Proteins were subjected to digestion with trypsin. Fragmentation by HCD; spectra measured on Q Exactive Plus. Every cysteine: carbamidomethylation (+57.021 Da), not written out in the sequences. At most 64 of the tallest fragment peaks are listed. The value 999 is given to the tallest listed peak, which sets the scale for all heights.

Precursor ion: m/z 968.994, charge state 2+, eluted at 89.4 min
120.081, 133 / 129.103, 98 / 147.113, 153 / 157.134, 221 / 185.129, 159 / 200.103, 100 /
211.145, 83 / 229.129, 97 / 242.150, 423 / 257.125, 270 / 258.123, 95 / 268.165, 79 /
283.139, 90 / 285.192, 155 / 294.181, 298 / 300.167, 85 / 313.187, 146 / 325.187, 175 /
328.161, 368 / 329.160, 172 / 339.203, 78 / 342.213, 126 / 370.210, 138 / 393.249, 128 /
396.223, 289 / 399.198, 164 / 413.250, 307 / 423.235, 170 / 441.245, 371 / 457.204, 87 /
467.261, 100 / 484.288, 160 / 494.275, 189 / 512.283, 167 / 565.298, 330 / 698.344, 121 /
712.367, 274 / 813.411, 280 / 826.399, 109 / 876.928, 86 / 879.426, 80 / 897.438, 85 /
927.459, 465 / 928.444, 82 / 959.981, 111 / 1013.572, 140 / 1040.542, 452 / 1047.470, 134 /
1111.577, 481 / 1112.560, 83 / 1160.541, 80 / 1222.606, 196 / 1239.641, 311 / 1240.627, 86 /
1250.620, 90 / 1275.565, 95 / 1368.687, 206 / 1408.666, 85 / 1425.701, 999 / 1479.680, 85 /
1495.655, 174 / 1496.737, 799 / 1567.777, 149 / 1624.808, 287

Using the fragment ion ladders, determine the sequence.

A precursor at m/z 968.994 with charge 2+ means a neutral mass of 1935.973 Da.

The y ladder begins at 19.018 (water plus a proton) and is read from the C-terminus:
y1 147.113: +128.095 = K
y2 294.181: +147.068 = F
y3 393.249: +99.068 = V
y5 565.298: +172.049 = a gap that could be D + G
y6 712.367: +147.069 = F
y7 813.411: +101.044 = T
y8 927.459: +114.048 = N
y9 1040.542: +113.083 = L/I
y10 1111.577: +71.035 = A
y11 1239.641: +128.064 = Q
y12 1368.687: +129.046 = E
y13 1425.701: +57.014 = G
y14 1496.737: +71.036 = A
y15 1567.777: +71.040 = A
y16 1624.808: +57.031 = G
Taking the last y ion from MH+ leaves 312.17 = residues left unassigned

b series, read from the N-terminus, beginning at a proton (1.007):
b2 185.129: +184.122 = a gap that could be A + L/I
b3 242.150: +57.021 = G
b4 313.187: +71.037 = A
b5 370.210: +57.023 = G
b6 441.245: +71.035 = A
b7 512.283: +71.038 = A
b? 698.344: +186.061 = a gap that could be W, or A + D, or E + G
b? 826.399: +128.055 = Q
b? 897.438: +71.039 = A

Putting the steps together: [184.122 Da]GAGAAGEQALNTF[172.049 Da]VFK. This is not a full sequence. Mass does not tell L from I, so L stands for either.

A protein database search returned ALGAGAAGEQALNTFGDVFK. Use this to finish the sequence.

Gap 184.122 -> AL (184.121)
Gap 172.049 -> GD (172.048)
Calculated mass 1935.969 Da; observed 1935.973 Da.

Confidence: high
Assigned peaks: 147.113 y1; 294.181 y2; 393.249 y3; 565.298 y5; 712.367 y6; 813.411 y7; 927.459 y8; 1040.542 y9; 1111.577 y10; 1239.641 y11; 1368.687 y12; 1425.701 y13; 1496.737 y14; 1567.777 y15; 1624.808 y16; 876.928 y18^2+; 185.129 b2; 242.150 b3; 313.187 b4; 370.210 b5; 441.245 b6; 512.283 b7; 698.344 b9; 826.399 b10; 897.438 b11; 129.103 y1-H2O; 1222.606 y11-NH3; 1408.666 y13-NH3; 423.235 b6-H2O; 494.275 b7-H2O; 879.426 b11-H2O; 157.134 a2; 285.192 a4; 342.213 a5; 413.250 a6; 484.288 a7; 959.981 parent-H2O^2+; 200.103 int. QA; 257.125 int. GAGA; 120.081 immonium F